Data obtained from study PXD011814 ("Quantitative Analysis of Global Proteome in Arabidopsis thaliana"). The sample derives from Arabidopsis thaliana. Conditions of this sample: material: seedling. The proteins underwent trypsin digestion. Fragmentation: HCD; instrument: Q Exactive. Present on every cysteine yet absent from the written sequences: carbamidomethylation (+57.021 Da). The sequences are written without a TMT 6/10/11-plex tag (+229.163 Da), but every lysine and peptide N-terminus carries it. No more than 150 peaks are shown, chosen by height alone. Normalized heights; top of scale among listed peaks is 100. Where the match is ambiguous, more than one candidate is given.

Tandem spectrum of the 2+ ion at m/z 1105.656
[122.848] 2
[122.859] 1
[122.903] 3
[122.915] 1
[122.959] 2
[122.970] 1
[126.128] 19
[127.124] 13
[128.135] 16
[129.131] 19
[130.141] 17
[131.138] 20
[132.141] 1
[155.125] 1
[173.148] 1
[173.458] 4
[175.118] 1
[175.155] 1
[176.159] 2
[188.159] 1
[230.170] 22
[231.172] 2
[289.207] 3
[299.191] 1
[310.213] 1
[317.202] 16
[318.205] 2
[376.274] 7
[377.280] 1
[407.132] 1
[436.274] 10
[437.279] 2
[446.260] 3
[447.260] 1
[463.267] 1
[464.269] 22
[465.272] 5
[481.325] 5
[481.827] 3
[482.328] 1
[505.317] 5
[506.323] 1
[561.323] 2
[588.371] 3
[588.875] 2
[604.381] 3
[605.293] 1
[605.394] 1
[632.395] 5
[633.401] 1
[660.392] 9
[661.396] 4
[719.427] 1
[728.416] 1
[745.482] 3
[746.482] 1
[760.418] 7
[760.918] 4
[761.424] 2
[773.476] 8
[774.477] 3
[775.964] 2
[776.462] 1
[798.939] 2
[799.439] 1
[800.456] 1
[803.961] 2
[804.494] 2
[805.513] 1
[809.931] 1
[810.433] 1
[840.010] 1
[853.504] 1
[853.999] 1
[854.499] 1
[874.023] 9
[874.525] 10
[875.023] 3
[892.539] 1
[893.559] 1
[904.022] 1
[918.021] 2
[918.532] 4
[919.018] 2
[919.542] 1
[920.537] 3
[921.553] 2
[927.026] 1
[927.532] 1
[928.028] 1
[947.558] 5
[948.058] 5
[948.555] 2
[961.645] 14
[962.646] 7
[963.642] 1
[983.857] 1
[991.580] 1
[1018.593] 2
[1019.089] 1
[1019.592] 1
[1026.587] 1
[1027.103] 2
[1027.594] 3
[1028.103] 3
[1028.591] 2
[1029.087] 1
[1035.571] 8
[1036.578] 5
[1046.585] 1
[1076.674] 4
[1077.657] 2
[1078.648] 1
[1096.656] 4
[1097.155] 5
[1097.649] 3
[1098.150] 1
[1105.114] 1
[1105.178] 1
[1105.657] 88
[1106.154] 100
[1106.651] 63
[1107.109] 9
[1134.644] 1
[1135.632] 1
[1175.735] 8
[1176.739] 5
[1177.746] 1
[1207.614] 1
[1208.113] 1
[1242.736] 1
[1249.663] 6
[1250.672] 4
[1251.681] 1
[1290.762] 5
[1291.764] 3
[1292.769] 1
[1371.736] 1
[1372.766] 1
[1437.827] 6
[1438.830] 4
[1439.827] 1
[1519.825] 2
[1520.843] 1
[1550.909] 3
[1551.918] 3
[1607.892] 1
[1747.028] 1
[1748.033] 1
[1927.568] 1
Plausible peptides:
1) SFPVLFDVDKVEK, 99%
Mods: only the fixed ones
Calculated monoisotopic mass: 2209.2967 Da
Explained intensity: 85%
Backbone bonds with an ion: 12 of 12
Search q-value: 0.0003
Neutral mass: 2209.297 Da
Residues whose order the peaks leave open: none
Peak labels: reporter ion 126.128, reporter ion 127.124, reporter ion 128.135, reporter ion 129.131, reporter ion 130.141, reporter ion 131.138, reporter ion isotope 132.141, cleaved tag 230.170, cleaved tag isotope 231.172, a1 289.207, int. PVL 310.213, b1 317.202, b1 isotope 318.205, y1 376.274, y1 isotope 377.280, a2 436.274, a2 isotope 437.279, b2-H2O 446.260, b2-H2O isotope 447.260, b2 464.269, b2 isotope 465.272, y2 505.317, y2 isotope 506.323, b3 561.323, y6++ 588.371, y6++ isotope 588.875, y3 604.381, a4 632.395, a4 isotope 633.401, b4 660.392, b4 isotope 661.396, y8++ 719.427, a5 745.482, a5 isotope 746.482, b5 773.476, b5 isotope 774.477, y9++ 775.964, y9++ isotope 776.462, b10++ 803.961, b11++ 853.504, b11++ isotope 853.999, b11++ 2nd isotope 854.499, y11++ 874.023, y11++ isotope 874.525, y11++ 2nd isotope 875.023, b12++ 918.021, b6 920.537, y12++ 947.558, y12++ isotope 948.058, y12++ 2nd isotope 948.555, y4 961.645, y4 isotope 962.646, y4 2nd isotope 963.642, b7 1035.571, b7 isotope 1036.578, y5 1076.674, precursor-H2O++ 1096.656, precursor-H2O++ isotope 1097.155, precursor-H2O++ 2nd isotope 1097.649, precursor-H2O++ 3rd isotope 1098.150, precursor++ 1105.657, precursor++ isotope 1106.154, precursor++ 2nd isotope 1106.651, b8 1134.644, y6 1175.735, y6 isotope 1176.739, y6 2nd isotope 1177.746, b9 1249.663, b9 isotope 1250.672, b9 2nd isotope 1251.681, y7 1290.762, y7 isotope 1291.764, y7 2nd isotope 1292.769, y8 1437.827, y8 isotope 1438.830, y8 2nd isotope 1439.827, y9 1550.909, y9 isotope 1551.918, y11 1747.028, y11 isotope 1748.033